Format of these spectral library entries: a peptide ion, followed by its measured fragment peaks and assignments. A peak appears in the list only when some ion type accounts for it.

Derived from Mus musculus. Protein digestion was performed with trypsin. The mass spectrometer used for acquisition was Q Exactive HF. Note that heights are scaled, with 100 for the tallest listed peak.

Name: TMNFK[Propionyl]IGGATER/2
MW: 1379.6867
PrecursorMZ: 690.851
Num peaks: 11
175.12 26 y1
205.10 31 a2
228.14 23 int IGG
233.10 24 b2
347.14 13 b3
446.24 15 int NFK[Propionyl]
533.27 17 y5
590.29 100 y6
703.37 83 y7
887.49 46 y8
1148.60 25 y10
Certainty: 90%

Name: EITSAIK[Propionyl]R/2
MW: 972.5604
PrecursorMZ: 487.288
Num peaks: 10
74.06 49 T immonium
84.05 31 E-H2O immonium
86.10 100 L/I immonium
175.12 42 y1
215.14 83 a2
359.24 28 y2
472.32 51 y3
543.36 34 y4
630.39 35 y5
731.44 50 y6
Certainty: 90%

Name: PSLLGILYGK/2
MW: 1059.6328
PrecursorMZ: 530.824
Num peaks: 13
84.08 28 K-NH3 immonium
86.10 100 L/I immonium
129.10 48 y1-H2O
157.10 80 a2
167.08 46 b2-H2O
185.09 86 b2
204.13 46 y2
280.16 53 b3-H2O
284.20 47 int LLG
367.20 65 y3
480.28 39 y4
650.38 58 y6
763.47 27 y7
Certainty: 99%